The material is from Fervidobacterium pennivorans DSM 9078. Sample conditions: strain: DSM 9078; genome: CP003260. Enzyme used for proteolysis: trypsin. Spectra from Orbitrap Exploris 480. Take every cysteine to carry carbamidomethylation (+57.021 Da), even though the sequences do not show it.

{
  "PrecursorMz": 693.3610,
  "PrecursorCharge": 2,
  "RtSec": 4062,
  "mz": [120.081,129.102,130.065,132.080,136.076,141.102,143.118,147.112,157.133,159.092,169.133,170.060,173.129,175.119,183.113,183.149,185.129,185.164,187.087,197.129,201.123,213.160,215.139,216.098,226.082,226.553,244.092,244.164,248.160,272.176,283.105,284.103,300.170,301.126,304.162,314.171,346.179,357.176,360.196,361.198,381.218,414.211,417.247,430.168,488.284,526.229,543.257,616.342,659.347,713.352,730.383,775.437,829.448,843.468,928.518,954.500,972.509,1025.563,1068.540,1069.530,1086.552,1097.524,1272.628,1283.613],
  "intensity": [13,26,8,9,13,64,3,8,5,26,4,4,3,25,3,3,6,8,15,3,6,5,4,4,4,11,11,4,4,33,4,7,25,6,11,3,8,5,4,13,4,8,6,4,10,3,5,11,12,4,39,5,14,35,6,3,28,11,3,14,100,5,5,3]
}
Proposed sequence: LWNELNQAIER (99%)
Elemental formula: C61H96N18O19 | Monoisotopic mass: 1384.7099 Da | Matched intensity: 57% | Protein: Cell division protein ZapB (Ferpe_1467, H9UDE3) | Organism: Fervidobacterium pennivorans | Measured neutral mass: 1384.707 Da | Order not fixed by the main ion series: none
Fragment assignments: 157.133 AI-CO internal; 159.092 immonium W; 175.119 y1; 185.129 AI internal; 216.098 NE-CO internal; 226.082 NE-H2O internal; 244.092 NE internal; 272.176 a2; 300.170 b2; 304.162 y2; 314.171 AIE internal; 357.176 NEL internal; 414.211 b3; 417.247 y3; 488.284 y4; 526.229 b4-NH3; 543.257 b4; 616.342 y5; 713.352 y6-NH3; 730.383 y6; 843.468 y7; 954.500 y8-H2O; 972.509 y8; 1068.540 y9-H2O; 1069.530 y9-NH3; 1086.552 y9; 1272.628 y10